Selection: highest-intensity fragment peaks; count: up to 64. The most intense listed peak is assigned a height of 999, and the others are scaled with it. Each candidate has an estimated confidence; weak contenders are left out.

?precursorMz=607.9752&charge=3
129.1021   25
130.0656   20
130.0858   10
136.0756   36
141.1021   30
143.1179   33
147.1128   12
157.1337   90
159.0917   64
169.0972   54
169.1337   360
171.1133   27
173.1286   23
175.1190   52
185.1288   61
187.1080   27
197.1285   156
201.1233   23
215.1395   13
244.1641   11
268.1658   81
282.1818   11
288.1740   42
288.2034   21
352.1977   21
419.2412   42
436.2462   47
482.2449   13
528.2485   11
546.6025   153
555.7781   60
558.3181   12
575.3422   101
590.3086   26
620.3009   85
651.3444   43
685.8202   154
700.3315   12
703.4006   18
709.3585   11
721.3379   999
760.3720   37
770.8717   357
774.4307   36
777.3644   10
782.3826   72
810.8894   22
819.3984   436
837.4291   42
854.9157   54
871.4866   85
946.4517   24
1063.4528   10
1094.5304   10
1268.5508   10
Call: IAPVAMEFWSDRPFR
Estimated confidence: confident, 99%
Calculated mass: 1820.9032 Da; Intensity explained: 84%; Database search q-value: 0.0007; Source protein: Pyridoxine/pyridoxamine 5'-phosphate oxidase (pdxH, A0ABX6EL28); Precursor neutral mass: 1820.904 Da
Fragment matches: int AP-CO at 141.1021; int VA-CO at 143.1179; a2+ at 157.1337; immonium W at 159.0917; int AP at 169.0972; int PV-CO at 169.1337; int VA at 171.1133; y1+ at 175.1190; b2+ at 185.1288; int PV at 197.1285; int APV at 268.1658; b3+ at 282.1818; y4++ at 288.1740; y3+ at 419.2412; y7++ at 482.2449; int PVAME at 528.2485; y13+++ at 546.6025; y8++ at 555.7781; y4-NH3+ at 558.3181; y4+ at 575.3422; y9++ at 620.3009; y10++ at 685.8202; y11++ at 721.3379; y6-NH3+ at 760.3720; y12++ at 770.8717; y13-NH3++ at 810.8894; y13++ at 819.3984; y14++ at 854.9157; y7-NH3+ at 946.4517
Probable co-eluting peptide: THLVAEWLPALDGVTAK, 3+, precursor 607.67. Ions: y1+ at 147.1128; b3+ at 352.1977; b6+ at 651.3444; y7+ at 703.4006; b7+ at 837.4291; y9+ at 871.4866

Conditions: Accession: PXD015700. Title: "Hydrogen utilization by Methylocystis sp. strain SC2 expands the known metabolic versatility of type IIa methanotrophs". The sample was obtained from Methylocystis hydrogenophila. Recorded for this sample: strain: SC2; material: cells. Enzymatic digestion was performed using trypsin. Measurements were performed with Q Exactive as the instrument.